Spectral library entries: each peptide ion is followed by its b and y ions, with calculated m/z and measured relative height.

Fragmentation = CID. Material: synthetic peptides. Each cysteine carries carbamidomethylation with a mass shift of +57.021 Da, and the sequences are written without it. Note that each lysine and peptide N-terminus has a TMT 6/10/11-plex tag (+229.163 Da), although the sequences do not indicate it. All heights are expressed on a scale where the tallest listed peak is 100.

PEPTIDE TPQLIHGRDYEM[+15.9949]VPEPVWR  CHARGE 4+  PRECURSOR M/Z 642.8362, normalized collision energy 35
    230.637 2 y3++
    279.163 1 y4++
    331.218 1 b1
    361.198 1 y2
    392.211 11 y6++
    416.573 1 b9+++
    441.745 1 y7++
    460.267 3 y3
    470.928 1 b10+++
    488.793 2 b7++
    513.942 8 b11+++
    515.263 1 y8++
    556.329 5 b3
    557.319 29 y4
    562.954 100 b12+++
    566.843 2 b8++
    579.784 2 y9++
    595.977 23 b13+++
    596.283 42 y14+++
    624.357 7 b9++
    628.328 6 b14+++
    633.977 4 y15+++
    661.316 1 y10++
    669.413 9 b4
    671.342 12 b15+++
    686.362 4 y5
    703.693 2 b16+++
    736.716 3 b17+++
    770.409 8 b11++
    782.497 7 b5
    783.415 57 y6
    798.742 2 b18+++
    825.391 9 y13++
    843.927 33 b12++
    882.483 2 y7
    893.461 45 b13++
    941.988 2 b14++
    950.462 3 y15++
    1006.509 2 b15++

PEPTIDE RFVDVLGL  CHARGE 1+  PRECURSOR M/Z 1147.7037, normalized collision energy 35
    386.271 4 b1
    516.303 3 y5
    533.340 2 b2
    615.371 4 y6
    632.408 7 b3
    747.435 100 b4
    846.503 8 b5
    959.588 6 b6
    1016.609 10 b7

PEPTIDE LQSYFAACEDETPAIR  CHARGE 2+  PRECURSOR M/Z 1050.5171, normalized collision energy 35
    471.313 20 b2
    686.383 40 y6
    868.477 20 b5
    939.514 20 b6
    1010.551 100 b7
    1232.558 20 y11
    1379.626 20 y12
    1414.651 40 b10

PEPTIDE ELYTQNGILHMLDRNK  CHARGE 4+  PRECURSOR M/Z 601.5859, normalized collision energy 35
    188.642 1 y1++
    323.714 12 y3++
    335.862 1 y6+++
    359.213 13 b1
    376.276 42 y1
    381.227 12 y4++
    419.243 16 y8+++
    437.769 9 y5++
    456.938 8 y9+++
    472.297 20 b2
    475.945 14 y10+++
    490.319 13 y2
    503.289 26 y6++
    513.959 20 y11+++
    556.645 10 y12+++
    571.819 70 y7++
    590.328 24 y13+++
    628.361 100 y8++
    635.360 29 b3
    638.675 8 b14+++
    644.682 17 y14+++
    646.420 4 y3
    676.689 9 b15+++
    682.377 6 y15+++
    684.903 22 y9++
    699.883 6 b10++
    713.414 52 y10++
    736.408 17 b4
    761.447 2 y4
    765.403 2 b11++
    770.435 56 y11++
    834.464 9 y12++
    864.466 9 b5
    874.531 2 y5
    879.458 8 b13++
    884.988 1 y13++
    978.509 2 b6
    1035.531 9 b7
    1148.615 3 b8
    1261.699 1 b9

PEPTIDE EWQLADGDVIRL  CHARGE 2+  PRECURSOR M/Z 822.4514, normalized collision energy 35
    288.203 1 y2
    359.213 4 b1
    401.287 6 y3
    500.355 11 y4
    545.292 4 b2
    550.309 6 y10++
    615.382 3 y5
    643.349 4 y11++
    672.404 22 y6
    673.351 14 b3
    756.904 100 b11++
    786.435 6 b4
    787.431 4 y7
    857.472 2 b5
    858.468 5 y8
    971.552 4 y9
    972.499 25 b6
    1099.611 2 y10
    1144.547 10 b8
    1243.616 15 b9
    1285.690 3 y11
    1356.700 2 b10

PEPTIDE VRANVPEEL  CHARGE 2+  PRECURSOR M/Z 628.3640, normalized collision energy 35
    261.145 2 y2
    329.239 3 b1
    335.714 8 b4++
    385.248 11 b5++
    433.774 10 b6++
    485.340 6 b2
    487.240 43 y4
    498.295 51 b7++
    556.377 2 b3
    562.817 100 b8++
    586.308 13 y5
    670.420 11 b4
    769.488 57 b5
    771.388 6 y7
    927.489 4 y8
    995.584 13 b7
    1124.626 3 b8